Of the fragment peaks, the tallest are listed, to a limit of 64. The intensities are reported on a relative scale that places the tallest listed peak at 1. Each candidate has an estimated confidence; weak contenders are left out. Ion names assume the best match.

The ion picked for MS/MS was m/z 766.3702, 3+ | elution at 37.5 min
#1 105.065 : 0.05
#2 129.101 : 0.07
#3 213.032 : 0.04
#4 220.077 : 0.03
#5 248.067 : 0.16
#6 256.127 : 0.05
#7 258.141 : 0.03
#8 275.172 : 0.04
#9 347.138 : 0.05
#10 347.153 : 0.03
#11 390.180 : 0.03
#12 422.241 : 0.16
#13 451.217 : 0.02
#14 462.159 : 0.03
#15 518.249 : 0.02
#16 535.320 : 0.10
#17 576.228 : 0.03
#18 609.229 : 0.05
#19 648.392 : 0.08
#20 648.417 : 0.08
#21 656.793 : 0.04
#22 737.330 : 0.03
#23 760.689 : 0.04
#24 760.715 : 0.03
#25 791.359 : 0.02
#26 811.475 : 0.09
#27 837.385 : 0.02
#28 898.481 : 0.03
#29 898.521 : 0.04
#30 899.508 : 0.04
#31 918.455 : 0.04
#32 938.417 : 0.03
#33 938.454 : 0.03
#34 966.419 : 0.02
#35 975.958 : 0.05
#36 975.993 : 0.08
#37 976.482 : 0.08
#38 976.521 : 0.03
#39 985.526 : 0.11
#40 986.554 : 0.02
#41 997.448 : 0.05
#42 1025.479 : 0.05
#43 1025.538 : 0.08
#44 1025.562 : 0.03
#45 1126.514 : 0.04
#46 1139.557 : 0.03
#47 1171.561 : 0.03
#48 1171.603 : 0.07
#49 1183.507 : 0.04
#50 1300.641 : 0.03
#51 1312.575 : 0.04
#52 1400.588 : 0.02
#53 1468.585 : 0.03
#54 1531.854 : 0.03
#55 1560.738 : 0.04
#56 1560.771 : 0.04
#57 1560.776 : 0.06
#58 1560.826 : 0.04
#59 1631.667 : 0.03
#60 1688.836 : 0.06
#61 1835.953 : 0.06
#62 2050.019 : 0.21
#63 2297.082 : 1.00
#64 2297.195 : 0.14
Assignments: 129.10 = y_1-H2O, 220.08 = a_2, 248.07 = b_2, 258.14 = y_2-NH3, 275.17 = y_2, 347.14 = b_3, 422.24 = y_3, 451.22 = internal SSYI, 462.16 = b_4, 535.32 = y_4, 576.23 = internal PYEGE, 609.23 = b_5, 648.42 = y_5, 737.33 = b_6, 760.69 = p-NH3^3+, 811.48 = y_6, 898.52 = y_7, 918.46 = y_15^2+, 938.42 = b_16^2+, 975.99 = y_16^2+, 985.53 = y_8, 997.45 = b_8, 1171.60 = y_10, 1183.51 = b_10, 1300.64 = y_11, 1312.58 = b_11, 1468.59 = b_13-H2O, 1560.77 = y_13, 1631.67 = b_14-H2O, 1688.84 = y_14, 1835.95 = y_15, 2050.02 = y_17, 2297.08 = p
Proposed sequence: SC[Carbamidomethyl]VDFKPYEGESSYIIFQK
Estimated confidence: 99%
Modified residues: carbamidomethylation on C2
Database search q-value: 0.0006
Protein: Meprin A subunit alpha (Mep1a, P28825)
Neutral mass: 2296.089 Da
Stretches of unproven order: S1-C2, P7-Y8, Q18-K19

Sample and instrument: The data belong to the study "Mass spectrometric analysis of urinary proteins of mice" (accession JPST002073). This sample is of Mus musculus origin. Mouse urinary proteins analysed by semiquantitative LC-MS/MS on a TripleTOF 5600. Recorded for this sample: material: urine. The proteins were cleaved with trypsin. The mass spectrometer was TripleTOF 5600.